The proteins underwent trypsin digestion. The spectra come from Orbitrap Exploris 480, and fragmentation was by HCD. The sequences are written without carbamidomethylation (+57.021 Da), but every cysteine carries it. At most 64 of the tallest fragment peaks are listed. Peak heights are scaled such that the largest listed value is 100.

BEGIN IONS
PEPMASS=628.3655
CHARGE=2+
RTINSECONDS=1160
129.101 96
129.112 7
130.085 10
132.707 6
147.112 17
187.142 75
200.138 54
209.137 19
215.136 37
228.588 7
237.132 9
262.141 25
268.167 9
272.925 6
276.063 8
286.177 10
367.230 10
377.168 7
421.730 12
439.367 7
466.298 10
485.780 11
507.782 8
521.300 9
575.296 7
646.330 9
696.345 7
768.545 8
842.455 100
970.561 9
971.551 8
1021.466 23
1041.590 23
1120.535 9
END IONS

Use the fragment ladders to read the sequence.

Converting the precursor at m/z 628.3655 (2+) to neutral mass gives 1254.716 Da.

y ions in order from the C-terminus, measured from water plus a proton (19.018):
y1 147.112: +128.094 = K
y2 262.141: +115.029 = D
y3 377.168: +115.027 = D
y5 575.296: +198.128 = perhaps V + V
y6 646.330: +71.034 = A
y8 842.455: +196.125 = a gap that may be P + V (this step gives no order)
y9 970.561: +128.106 = K
y10 1041.590: +71.029 = A
Last y ion to whole peptide (MH+): 214.13 = a gap that may be L/I + T (this step gives no order)

b ladder (N-terminus first), start = proton (1.007):
b2 215.136: +214.129 = a gap that may be L/I + T (this step gives no order)
b3 286.177: +71.041 = A

That gives [gap 214.129]AK[gap 196.125]A[gap 198.128]DDK; these steps do not settle the rest.

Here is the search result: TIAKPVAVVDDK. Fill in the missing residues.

The gap of 214.129 is TI, calculated 214.132.
The gap of 196.125 is PV, calculated 196.121.
The gap of 198.128 is VV, calculated 198.137.
Peptide mass: 1254.718 Da (calculated).

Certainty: very high
Fragment ions: y1-H2O+ (129.101) | y1-NH3+ (130.085) | y1+ (147.112) | a2+ (187.142) | AK internal (200.138) | b2+ (215.136) | y2+ (262.141) | b3-H2O+ (268.167) | b3+ (286.177) | PVAV internal (367.230) | y3+ (377.168) | y8++ (421.730) | PVAVV internal (466.298) | y9++ (485.780) | y10++ (521.300) | y5+ (575.296) | y6+ (646.330) | y8+ (842.455) | y9+ (970.561) | y10+ (1041.590)